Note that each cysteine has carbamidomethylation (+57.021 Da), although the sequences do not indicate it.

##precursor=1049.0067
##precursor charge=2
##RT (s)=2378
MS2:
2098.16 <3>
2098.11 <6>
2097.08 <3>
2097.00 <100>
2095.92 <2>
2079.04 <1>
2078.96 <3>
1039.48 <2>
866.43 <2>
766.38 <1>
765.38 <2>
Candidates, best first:
#1 AQMDADMKNILTPEQYTK [0.60]
Explained peaks: 765.38 is y6, 866.43 is y7, 2097.00 is p

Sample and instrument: The sample was sourced from Chryseobacterium nematophagum. Sample details: material: culture supernatant (secreted proteins); time: overnight culture; extract: TCA precipitation. The digestion used trypsin. Analysis was carried out on timsTOF HT.